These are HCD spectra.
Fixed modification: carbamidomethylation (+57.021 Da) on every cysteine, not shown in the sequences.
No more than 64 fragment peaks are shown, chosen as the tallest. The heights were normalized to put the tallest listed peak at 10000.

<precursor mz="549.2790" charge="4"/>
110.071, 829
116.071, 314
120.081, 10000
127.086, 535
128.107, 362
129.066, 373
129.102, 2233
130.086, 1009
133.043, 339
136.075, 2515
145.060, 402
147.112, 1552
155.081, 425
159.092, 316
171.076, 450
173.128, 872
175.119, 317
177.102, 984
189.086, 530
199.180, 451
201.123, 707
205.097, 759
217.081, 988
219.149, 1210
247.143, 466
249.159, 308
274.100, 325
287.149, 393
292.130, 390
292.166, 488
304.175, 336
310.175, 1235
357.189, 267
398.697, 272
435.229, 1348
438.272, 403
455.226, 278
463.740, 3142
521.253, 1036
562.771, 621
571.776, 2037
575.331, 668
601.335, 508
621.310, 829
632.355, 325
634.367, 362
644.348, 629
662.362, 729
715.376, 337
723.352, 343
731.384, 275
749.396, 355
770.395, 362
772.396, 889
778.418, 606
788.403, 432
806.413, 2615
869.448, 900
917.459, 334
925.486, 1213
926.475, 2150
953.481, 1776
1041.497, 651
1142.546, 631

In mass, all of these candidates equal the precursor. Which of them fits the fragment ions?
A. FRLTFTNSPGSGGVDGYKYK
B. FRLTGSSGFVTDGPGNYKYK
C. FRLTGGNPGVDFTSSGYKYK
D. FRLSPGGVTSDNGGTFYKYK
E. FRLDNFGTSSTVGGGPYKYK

Best fit: B
Count of matched b and y ions: 5 for A, 22 for B, 7 for C, 6 for D and 8 for E.

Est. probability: 99%
Labelled peaks:
- imm. F, 120.081
- GP-CO internal, 127.086
- y1-H2O, 129.102
- y1-NH3, 130.086
- imm. Y, 136.075
- GS internal, 145.060
- y1, 147.112
- GP internal, 155.081
- VT-CO internal, 173.128
- GF-CO internal, 177.102
- TD-CO internal, 189.086
- VT internal, 201.123
- GF internal, 205.097
- TD internal, 217.081
- FV-CO internal, 219.149
- FV internal, 247.143
- b2-NH3, 287.149
- SGF internal, 292.130
- y2-H2O, 292.166
- b2, 304.175
- y2, 310.175
- y7++, 435.229
- y3, 438.272
- y8-NH3++, 455.226
- y8++, 463.740
- y9++, 521.253
- y10-H2O++, 562.771
- y10++, 571.776
- b5, 575.331
- y4, 601.335
- y11++, 621.310
- a6, 634.367
- b6-H2O, 644.348
- b6, 662.362
- y5, 715.376
- y13++, 723.352
- b7-H2O, 731.384
- b7, 749.396
- y6, 772.396
- a8, 778.418
- b8-H2O, 788.403
- b8, 806.413
- y7, 869.448
- a9, 925.486
- y8, 926.475
- b9, 953.481
- y9, 1041.497
- y10, 1142.546